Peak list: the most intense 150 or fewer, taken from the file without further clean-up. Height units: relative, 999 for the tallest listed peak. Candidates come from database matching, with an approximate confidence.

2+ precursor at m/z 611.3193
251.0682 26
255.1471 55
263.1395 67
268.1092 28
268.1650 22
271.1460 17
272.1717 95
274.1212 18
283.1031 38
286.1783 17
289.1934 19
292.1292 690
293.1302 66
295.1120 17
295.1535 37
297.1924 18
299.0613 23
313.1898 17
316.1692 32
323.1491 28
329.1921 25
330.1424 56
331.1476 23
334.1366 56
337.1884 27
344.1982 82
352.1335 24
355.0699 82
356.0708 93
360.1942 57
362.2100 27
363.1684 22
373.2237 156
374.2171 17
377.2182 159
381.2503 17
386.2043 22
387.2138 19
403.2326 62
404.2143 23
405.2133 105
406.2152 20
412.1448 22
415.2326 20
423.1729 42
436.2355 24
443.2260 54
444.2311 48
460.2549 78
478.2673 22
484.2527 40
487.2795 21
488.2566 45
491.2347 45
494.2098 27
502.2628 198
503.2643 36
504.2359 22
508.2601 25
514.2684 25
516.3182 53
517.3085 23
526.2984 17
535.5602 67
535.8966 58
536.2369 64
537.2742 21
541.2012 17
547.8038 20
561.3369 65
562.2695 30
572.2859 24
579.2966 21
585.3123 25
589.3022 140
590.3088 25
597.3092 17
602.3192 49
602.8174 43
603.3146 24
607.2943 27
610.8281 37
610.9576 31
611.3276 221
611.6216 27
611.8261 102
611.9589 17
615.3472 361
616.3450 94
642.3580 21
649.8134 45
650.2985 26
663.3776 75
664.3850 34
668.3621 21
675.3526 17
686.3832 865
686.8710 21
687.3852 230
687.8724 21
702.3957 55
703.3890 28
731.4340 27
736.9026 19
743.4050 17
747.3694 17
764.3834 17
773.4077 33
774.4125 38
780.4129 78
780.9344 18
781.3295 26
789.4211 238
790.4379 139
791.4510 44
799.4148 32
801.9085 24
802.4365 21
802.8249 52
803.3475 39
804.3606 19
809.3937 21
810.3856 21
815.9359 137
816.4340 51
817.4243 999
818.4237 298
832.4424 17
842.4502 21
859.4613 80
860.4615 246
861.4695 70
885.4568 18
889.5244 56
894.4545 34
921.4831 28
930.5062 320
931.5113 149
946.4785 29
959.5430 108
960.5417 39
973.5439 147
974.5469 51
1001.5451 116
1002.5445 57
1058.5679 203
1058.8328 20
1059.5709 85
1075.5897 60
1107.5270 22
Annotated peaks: 272.1717: y2, 373.2237: y3, 502.2628: y4, 615.3472: y5, 686.3832: y6, 817.4243: y7, 930.5062: y8, 1001.5451: y9, 1058.5679: y10, 292.1292: b3, 405.2133: b4, 607.2943: b6, 255.1471: y2-NH3, 484.2527: y4-H2O, 799.4148: y7-H2O, 274.1212: b3-H2O, 377.2182: a4, 579.2966: a6, 602.3192: prec-H2O++, 316.1692: internal ALM, 293.1302: b3 iso1, 406.2152: b4 iso1, 503.2643: y4 iso1, 602.8174: prec-H2O++ iso1, 603.3146: prec-H2O++ iso2, 616.3450: y5 iso1, 687.3852: y6 iso1, 818.4237: y7 iso1, 931.5113: y8 iso1, 1002.5445: y9 iso1, 1059.5709: y10 iso1
Candidate peptides: {"YGALMALETPR": "almost certain"}
Explained intensity: 52%; Cleavages seen: 9 of 10; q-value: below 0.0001; From protein: Peptidase, M16 (Pitrilysin) family (MXAN_2092, Q1DAK2)
Probably co-isolated: YVVETLIEAGK (2+), giving 263.1395: b2, 362.2100: b3, 404.2143: y4, 731.4340: y7, 959.5430: y9

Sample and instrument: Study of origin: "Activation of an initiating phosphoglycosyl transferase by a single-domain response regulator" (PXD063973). Sample species: Myxococcus xanthus DK 1622. Sample details: strain: DK1622 background; material: cells. Peptides were produced with trypsin as the protease. Mass spectrometer Orbitrap Exploris 480, fragmentation HCD.